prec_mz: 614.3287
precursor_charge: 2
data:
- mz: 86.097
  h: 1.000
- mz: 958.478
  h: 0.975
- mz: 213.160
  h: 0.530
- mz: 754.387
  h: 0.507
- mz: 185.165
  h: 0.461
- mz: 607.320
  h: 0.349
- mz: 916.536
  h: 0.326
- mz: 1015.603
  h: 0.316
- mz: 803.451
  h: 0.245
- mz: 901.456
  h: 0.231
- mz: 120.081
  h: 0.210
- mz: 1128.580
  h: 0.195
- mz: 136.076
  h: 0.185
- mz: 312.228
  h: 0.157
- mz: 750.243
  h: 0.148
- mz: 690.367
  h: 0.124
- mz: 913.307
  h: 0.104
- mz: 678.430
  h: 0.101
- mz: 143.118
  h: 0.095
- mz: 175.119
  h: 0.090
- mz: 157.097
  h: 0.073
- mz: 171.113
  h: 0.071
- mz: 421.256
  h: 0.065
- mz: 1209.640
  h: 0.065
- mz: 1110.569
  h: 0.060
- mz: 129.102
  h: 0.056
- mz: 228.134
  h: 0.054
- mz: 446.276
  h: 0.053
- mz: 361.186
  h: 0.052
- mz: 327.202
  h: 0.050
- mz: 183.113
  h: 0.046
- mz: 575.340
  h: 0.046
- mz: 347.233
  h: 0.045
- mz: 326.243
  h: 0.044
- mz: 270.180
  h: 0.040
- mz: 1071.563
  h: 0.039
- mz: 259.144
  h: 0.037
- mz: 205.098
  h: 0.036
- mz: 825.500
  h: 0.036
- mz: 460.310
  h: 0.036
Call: VGIGFFGEVFR
How sure: confident
Error: -1.6 ppm | Intensity explained: 57% | Cleavages seen: 8 of 10
Assigned peaks:
86.097 immonium L/I
120.081 immonium F
129.102 a2+
143.118 internal GI-CO
157.097 b2+
171.113 internal GI
175.119 y1+
205.098 internal GF
228.134 internal GIG
270.180 b3+
327.202 b4+
421.256 y3+
607.320 y5+
754.387 y6+
901.456 y7+
958.478 y8+
1071.563 y9+
1110.569 y10-H2O+
1128.580 y10+

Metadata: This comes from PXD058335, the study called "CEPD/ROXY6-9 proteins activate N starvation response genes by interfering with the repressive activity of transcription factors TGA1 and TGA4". The sample material stems from Arabidopsis thaliana. The sample: strain: Col-0; material: root; treatment: biotin 150 µM, 1 h; extract: streptavidin pull-down of biotinylated proteins. Protease: trypsin. The experiment used Q Exactive HF as its mass spectrometer. The peak lists were processed by MaxQuant, which moves fragments of known charge to their 1+ m/z.